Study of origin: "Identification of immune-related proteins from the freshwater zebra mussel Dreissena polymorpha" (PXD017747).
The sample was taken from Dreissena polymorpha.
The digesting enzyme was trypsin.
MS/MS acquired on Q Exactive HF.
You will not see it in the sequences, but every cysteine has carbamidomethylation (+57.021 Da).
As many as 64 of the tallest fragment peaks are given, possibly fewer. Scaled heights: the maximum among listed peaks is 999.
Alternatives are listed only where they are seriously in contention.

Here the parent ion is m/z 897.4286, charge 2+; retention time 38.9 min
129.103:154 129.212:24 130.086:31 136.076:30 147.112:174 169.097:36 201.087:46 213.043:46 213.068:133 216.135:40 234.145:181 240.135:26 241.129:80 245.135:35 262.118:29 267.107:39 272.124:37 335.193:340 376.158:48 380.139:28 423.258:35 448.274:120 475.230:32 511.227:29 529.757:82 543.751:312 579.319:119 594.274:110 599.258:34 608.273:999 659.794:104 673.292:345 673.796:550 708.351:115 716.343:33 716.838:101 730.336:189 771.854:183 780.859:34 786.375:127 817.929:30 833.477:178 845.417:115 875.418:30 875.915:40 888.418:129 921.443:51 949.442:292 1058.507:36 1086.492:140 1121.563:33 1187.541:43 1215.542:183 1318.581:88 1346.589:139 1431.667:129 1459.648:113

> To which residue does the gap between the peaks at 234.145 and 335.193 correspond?
Spacing 101.048 -> threonine (T), residue mass 101.048.

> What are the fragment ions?
147.11 y1 | 234.15 y2 | 335.19 y3 | 448.27 y4 | 579.32 y5 | 708.35 y6 | 845.42 y7 | 1121.56 y9 | 673.29 b6 | 786.38 b7 | 949.44 b8 | 475.23 b8^2 | 1086.49 b9 | 543.75 b9^2 | 1215.54 b10 | 608.27 b10^2 | 1346.59 b11 | 673.80 b11^2 | 1459.65 b12 | 730.34 b12^2 | 780.86 b13^2 | 129.10 y1-18 | 130.09 y1-17 | 216.14 y2-18 | 241.13 b2-17 | 599.26 b10-18^2 | 771.85 b13-18^2 | 921.44 a8 | 1058.51 a9 | 1187.54 a10 | 1318.58 a11 | 1431.67 a12 | 888.42 precursor-18^2 | 267.11 int HE | 136.08 Y immonium

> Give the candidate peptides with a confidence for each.
TREGNDLYHEMITSK (prob. 0.99)

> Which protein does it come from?
ATP synthase subunit beta (DPMN_063231, A0A9D4HJY7), residues 235 to 249; number of other genes with the same peptide: 1.

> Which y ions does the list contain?
y1, y2, y3, y4, y5, y6, y7 and y9.

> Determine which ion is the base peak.
The ion b10^2 gives the peak at m/z 608.273; it corresponds to the first 10 residues (TREGNDLYHE), charge 2+.